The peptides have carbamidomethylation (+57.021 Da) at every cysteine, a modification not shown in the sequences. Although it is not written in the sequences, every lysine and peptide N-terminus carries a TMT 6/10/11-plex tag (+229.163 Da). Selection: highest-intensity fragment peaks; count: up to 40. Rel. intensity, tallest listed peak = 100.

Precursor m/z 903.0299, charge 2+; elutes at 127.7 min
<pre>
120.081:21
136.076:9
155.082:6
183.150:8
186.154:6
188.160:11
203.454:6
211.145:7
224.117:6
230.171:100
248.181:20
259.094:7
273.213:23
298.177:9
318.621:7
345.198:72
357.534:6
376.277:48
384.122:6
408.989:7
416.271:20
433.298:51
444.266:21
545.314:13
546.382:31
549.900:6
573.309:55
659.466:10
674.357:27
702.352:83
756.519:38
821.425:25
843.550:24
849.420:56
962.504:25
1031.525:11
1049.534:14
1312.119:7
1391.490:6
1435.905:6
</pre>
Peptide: DVEEFLSPLLGK
Conf.: almost certain
Formula: C78[13C]8H139N15[15N]2O24; Theoretical neutral mass: 1804.0388 Da; Error: +3.6 ppm; Matched intensity: 85%; Backbone bonds with an ion: 11 of 11; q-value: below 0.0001; Source protein: Large ribosomal subunit protein mL49 (Mrpl49, Q9CQ40); Location: 123-134; Species: Mus musculus; Measured neutral mass: 1804.045 Da; Order not shown by the fragments: none
Peak labels:
376.277	y1
433.298	y2
546.382	y3
659.466	y4
756.519	y5
843.550	y6
345.198	b1
444.266	b2
573.309	b3
702.352	b4
849.420	b5
962.504	b6
1049.534	b7
1031.525	b7-H2O
416.271	a2
545.314	a3
674.357	a4
821.425	a5
183.150	int. PL-CO
211.145	int. PL
259.094	int. EE
298.177	int. LSP
120.081	Imm-F
230.171	cleaved tag

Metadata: Sample from Mus musculus. Recorded for this sample: material: spinal cord, Triton X-100 insoluble fraction; extract: 0.5% Triton X-100 insoluble fraction. The enzyme used for digestion was trypsin. The experiment used Orbitrap Fusion Lumos as its mass spectrometer.